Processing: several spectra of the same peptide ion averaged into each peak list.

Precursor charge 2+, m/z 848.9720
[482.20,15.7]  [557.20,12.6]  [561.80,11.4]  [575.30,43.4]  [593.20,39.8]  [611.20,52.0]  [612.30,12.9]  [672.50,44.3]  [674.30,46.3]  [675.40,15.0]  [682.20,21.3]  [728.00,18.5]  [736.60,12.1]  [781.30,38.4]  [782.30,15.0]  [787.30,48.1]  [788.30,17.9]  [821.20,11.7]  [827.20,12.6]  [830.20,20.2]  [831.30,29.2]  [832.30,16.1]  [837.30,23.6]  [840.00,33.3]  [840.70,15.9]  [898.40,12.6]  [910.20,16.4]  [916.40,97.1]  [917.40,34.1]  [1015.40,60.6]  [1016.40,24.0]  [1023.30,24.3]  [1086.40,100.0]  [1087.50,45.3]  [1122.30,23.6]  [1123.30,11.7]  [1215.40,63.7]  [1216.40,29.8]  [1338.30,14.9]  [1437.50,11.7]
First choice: Q[Gln->pyro-Glu]IEKEAVEIVSEVLK
Probability correct: 0.99
Alternatives: none
PTMs: cyclisation to pyroglutamate on Q1
Elemental formula: C76H129N17O26
Monoisotopic mass: 1695.9295 Da
Bonds covered: 11 of 14
From protein: Phosphoglucomutase (pgm, P36938)
Residues: 530-544
Ions assigned: 482.20 b4 | 557.20 y5-H2O | 561.80 b10++ | 575.30 y5 | 593.20 b5-H2O | 611.20 b5 | 612.30 b5 isotope | 672.50 y12++ | 674.30 y6 | 675.40 y6 isotope | 682.20 b6 | 736.60 y13++ | 781.30 b7 | 782.30 b7 isotope | 787.30 y7 | 788.30 y7 isotope | 840.00 p-H2O++ | 898.40 y8-H2O | 910.20 b8 | 916.40 y8 | 917.40 y8 isotope | 1015.40 y9 | 1016.40 y9 isotope | 1023.30 b9 | 1086.40 y10 | 1087.50 y10 isotope | 1122.30 b10 | 1123.30 b10 isotope | 1215.40 y11 | 1216.40 y11 isotope | 1338.30 b12 | 1437.50 b13

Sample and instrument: The sample was sourced from Escherichia coli. Which fragmentation method? CID. Low-resolution MS/MS; allow 0.5 m/z on fragment masses.